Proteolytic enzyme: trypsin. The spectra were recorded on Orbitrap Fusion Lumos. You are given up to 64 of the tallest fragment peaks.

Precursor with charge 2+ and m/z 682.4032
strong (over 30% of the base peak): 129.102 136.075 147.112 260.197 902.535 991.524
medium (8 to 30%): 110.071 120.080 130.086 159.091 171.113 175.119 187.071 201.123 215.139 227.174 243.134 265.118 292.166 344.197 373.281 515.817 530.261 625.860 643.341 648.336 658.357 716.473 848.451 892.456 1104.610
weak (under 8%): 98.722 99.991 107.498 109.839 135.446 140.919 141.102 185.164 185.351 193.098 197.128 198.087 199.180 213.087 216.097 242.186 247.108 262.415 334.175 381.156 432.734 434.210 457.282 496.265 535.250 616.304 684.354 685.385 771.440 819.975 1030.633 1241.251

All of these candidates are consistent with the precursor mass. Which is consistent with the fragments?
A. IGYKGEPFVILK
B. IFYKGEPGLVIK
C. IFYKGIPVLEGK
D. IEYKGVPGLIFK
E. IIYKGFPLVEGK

Option A, IGYKGEPFVILK. Matching the b and y ions to the spectrum gives 15 for A, 5 for B, 2 for C, 3 for D and 3 for E.

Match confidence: almost certain
Ion assignments: 129.102 y1-H2O; 136.075 immonium Y; 147.112 y1; 902.535 y8; 991.524 b9; 260.197 y2; 892.456 b8; 716.473 y6; 120.080 immonium F; 648.336 b6; 130.086 y1-NH3; 1104.610 b10; 373.281 y3; 292.166 YK internal; 515.817 y9++; 344.197 PFV internal; 187.071 GE internal; 625.860 y11++; 171.113 b2; 227.174 IL internal; 1030.633 y9; 457.282 PFVI internal; 496.265 b9++; 242.186 y2-H2O; 334.175 b3; 199.180 IL-CO internal